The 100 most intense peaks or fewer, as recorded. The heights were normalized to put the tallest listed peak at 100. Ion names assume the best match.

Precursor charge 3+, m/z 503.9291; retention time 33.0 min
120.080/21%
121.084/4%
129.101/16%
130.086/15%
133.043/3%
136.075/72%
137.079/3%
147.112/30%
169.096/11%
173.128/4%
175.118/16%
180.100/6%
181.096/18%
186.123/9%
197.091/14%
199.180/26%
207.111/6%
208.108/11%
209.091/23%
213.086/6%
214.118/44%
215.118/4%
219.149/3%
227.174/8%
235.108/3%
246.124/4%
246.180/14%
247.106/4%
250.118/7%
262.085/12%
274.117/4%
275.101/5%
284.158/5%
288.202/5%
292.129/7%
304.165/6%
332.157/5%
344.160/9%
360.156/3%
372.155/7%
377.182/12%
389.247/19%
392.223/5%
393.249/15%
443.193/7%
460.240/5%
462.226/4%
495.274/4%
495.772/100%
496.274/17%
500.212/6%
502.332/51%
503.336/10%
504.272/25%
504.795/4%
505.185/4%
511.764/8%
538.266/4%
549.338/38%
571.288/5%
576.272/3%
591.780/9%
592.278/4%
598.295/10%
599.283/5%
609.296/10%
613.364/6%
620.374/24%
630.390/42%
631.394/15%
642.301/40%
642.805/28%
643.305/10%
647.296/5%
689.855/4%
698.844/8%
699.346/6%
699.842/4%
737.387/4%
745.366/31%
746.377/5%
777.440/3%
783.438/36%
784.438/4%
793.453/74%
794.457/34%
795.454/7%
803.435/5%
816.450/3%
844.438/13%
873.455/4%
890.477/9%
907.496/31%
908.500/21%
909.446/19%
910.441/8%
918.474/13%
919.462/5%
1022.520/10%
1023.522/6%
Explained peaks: y1 +R (175.118), y2 +E (304.165), y3^2+ +G (181.096), y4 +T (462.226), y5 +F (609.296), y6 +K (737.387), y8 +GD (909.446), y9 +L (1022.520), y9^2+ (511.764), y10^2+ +C[Carbamidomethyl] (591.780), y11^2+ +T (642.301), y12^2+ +I (698.844), b2 +II (227.174), y3-NH3 (344.160), a2 (199.180), imm. F (120.080), imm. C(cam) (133.043), imm. F M+1 (121.084), y10^2+ M+1 (592.278), y11^2+ M+1 (642.805), y11^2+ M+2 (643.305), y12^2+ M+1 (699.346), y12^2+ M+2 (699.842), y8 M+1 (910.441), y9 M+1 (1023.522)
Possible identities:
#1 IITC[Carbamidomethyl]LGDKFTGER, 0.99
Molecular formula: C65H108N18O21S
Theoretical neutral mass: 1508.7657 Da
Share of listed intensity explained: 21%
Backbone bonds with an ion: 11 of 12
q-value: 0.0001
Precursor neutral mass: 1508.765 Da
Order not fixed by the main ion series: G6-D7

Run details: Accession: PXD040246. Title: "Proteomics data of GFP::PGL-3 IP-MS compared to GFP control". The sample was obtained from Caenorhabditis elegans. Sample details: material: embryos; treatment: heat stress (26 °C); extract: GFP-Trap immunoprecipitation. The proteins had been digested by trypsin. The peptide ions were fragmented by HCD; the mass spectrometer was Orbitrap Exploris 480.